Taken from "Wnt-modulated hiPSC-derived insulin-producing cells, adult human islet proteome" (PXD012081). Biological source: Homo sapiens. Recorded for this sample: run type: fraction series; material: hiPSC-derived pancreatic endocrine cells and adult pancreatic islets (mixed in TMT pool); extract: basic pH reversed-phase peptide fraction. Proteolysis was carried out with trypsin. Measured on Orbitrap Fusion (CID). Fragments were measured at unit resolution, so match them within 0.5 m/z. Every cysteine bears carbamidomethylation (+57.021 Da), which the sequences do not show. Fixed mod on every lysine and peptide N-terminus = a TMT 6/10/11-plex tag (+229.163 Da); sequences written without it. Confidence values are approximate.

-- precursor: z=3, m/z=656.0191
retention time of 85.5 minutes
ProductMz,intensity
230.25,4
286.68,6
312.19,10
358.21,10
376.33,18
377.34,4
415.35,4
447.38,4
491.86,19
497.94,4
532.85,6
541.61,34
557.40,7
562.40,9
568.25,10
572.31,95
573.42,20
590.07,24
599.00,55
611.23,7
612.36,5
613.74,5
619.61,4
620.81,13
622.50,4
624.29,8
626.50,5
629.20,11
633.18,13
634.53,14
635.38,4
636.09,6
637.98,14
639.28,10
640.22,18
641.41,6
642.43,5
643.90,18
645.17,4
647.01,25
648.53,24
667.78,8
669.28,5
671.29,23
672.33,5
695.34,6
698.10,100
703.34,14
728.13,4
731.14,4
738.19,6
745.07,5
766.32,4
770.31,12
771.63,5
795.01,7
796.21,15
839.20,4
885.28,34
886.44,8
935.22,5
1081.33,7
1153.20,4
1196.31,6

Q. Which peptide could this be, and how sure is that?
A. {"QPLTTDPVDVVPQDGR": "almost certain"}

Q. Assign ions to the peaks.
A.
572.31: y5
286.68: y5++
671.29: y6
358.21: b1
568.25: b3
669.28: b4
648.53: b10++
698.10: b11++
639.28: b10-H2O++
541.61: b8++ or y10++
599.00: y11++ or b9++
770.31: y7 or b5
885.28: y8 or b6
573.42: y5 iso1
672.33: y6 iso1

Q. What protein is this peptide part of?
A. MYND-type zinc finger-containing chromatin reader ZMYND8 (ZMYND8, Q9ULU4), residues 71 to 86.

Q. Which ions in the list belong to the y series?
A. y5 and y6.

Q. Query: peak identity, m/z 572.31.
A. What appears at m/z 572.31 is y5, namely the last 5 residues (PQDGR), charge 1+.